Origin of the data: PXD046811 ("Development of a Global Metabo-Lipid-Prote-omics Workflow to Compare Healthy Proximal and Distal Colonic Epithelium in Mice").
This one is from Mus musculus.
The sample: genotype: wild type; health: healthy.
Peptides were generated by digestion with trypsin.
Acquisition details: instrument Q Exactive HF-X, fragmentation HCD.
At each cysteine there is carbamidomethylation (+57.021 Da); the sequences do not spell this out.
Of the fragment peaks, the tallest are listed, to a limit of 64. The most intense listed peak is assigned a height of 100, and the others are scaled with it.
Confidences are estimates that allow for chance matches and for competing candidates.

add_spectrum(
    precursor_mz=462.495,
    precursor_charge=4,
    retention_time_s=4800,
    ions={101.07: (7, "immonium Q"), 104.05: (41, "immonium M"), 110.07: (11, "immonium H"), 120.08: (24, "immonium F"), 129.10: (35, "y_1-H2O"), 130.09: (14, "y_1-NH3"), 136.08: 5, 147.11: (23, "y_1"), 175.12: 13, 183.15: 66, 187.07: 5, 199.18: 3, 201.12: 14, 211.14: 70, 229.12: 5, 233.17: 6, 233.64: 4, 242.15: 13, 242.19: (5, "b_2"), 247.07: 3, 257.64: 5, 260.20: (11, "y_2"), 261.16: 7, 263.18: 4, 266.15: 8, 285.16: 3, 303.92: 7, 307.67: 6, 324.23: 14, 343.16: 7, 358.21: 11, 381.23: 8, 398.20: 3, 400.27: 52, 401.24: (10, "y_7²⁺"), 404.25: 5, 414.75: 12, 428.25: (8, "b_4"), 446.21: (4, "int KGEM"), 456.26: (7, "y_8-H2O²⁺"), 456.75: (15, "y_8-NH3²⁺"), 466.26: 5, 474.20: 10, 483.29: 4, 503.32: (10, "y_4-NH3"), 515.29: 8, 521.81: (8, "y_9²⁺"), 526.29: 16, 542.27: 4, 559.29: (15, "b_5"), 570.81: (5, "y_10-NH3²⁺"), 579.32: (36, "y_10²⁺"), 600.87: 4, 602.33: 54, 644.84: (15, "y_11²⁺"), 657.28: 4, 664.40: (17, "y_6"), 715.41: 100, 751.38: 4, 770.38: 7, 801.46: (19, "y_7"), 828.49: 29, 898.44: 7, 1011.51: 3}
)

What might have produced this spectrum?
LKGEMMDLQHGSLFLK
Confidence in the match: confident, 99%

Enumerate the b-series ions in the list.
b2, b4 and b5.

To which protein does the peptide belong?
L-lactate dehydrogenase A chain (Ldha, P06151), residues 58 to 73.

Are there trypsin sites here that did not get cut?
1; cleavage was missed after K2.

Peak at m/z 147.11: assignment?
m/z 147.11 is assigned as y_1, that is, the last residue (K), charge 1+.